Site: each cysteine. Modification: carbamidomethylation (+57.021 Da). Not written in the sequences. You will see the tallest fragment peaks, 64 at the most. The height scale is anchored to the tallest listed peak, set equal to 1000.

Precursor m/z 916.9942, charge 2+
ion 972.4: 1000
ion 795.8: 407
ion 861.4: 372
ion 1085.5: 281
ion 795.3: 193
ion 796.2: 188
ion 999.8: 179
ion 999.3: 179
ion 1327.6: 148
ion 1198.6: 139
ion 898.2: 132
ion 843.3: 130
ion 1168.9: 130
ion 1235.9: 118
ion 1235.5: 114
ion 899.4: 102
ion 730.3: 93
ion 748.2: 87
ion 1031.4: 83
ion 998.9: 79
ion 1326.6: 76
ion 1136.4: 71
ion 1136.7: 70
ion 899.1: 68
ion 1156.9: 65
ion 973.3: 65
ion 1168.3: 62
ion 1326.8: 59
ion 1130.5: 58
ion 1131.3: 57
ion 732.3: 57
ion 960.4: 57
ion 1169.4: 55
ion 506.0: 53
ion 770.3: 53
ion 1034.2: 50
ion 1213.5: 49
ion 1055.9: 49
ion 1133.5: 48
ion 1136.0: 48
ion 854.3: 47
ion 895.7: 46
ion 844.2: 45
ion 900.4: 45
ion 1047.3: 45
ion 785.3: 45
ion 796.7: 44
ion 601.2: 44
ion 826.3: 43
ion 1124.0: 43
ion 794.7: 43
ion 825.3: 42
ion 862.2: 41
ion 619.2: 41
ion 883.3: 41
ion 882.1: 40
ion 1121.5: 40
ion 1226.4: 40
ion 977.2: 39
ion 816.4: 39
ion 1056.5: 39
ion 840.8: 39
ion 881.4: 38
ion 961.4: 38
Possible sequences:
1. FLSSAELLPQMVAEVAK (0.55)
Measured neutral mass: 1831.974 Da
Assignments:
ion 972.4: 1000 "y9"
ion 795.8: 407 "?"
ion 861.4: 372 "b8"
ion 1085.5: 281 "y10"
ion 795.3: 193 "?"
ion 796.2: 188 "?"
ion 999.8: 179 "?"
ion 999.3: 179 "?"
ion 1327.6: 148 "y12"
ion 1198.6: 139 "y11"
ion 898.2: 132 "?"
ion 843.3: 130 "b8-H2O or y16 2+"
ion 1168.9: 130 "?"
ion 1235.9: 118 "?"
ion 1235.5: 114 "?"
ion 899.4: 102 "?"
ion 730.3: 93 "b7-H2O or y7-NH3"
ion 748.2: 87 "b7"
ion 1031.4: 83 "?"
ion 998.9: 79 "?"
ion 1326.6: 76 "?"
ion 1136.4: 71 "?"
ion 1136.7: 70 "?"
ion 899.1: 68 "?"
ion 1156.9: 65 "?"
ion 973.3: 65 "y9 M+1"
ion 1168.3: 62 "?"
ion 1326.8: 59 "?"
ion 1130.5: 58 "?"
ion 1131.3: 57 "?"
ion 732.3: 57 "?"
ion 960.4: 57 "?"
ion 1169.4: 55 "?"
ion 506.0: 53 "b5"
ion 770.3: 53 "?"
ion 1034.2: 50 "?"
ion 1213.5: 49 "?"
ion 1055.9: 49 "?"
ion 1133.5: 48 "?"
ion 1136.0: 48 "?"
ion 854.3: 47 "?"
ion 895.7: 46 "?"
ion 844.2: 45 "?"
ion 900.4: 45 "?"
ion 1047.3: 45 "?"
ion 785.3: 45 "?"
ion 796.7: 44 "?"
ion 601.2: 44 "?"
ion 826.3: 43 "?"
ion 1124.0: 43 "?"
ion 794.7: 43 "?"
ion 825.3: 42 "?"
ion 862.2: 41 "b8 M+1"
ion 619.2: 41 "?"
ion 883.3: 41 "?"
ion 882.1: 40 "?"
ion 1121.5: 40 "?"
ion 1226.4: 40 "?"
ion 977.2: 39 "?"
ion 816.4: 39 "?"
ion 1056.5: 39 "?"
ion 840.8: 39 "?"
ion 881.4: 38 "?"
ion 961.4: 38 "?"

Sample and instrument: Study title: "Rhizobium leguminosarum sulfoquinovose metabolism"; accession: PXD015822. The sample comes from Rhizobium cf. leguminosarum. Experimental condition: material: whole cell lysate; treatment: sulfoquinovose. The proteins had been digested by trypsin. MS/MS on LTQ Orbitrap Elite, fragmentation by CID. Fragment m/z values are accurate only to about 0.5.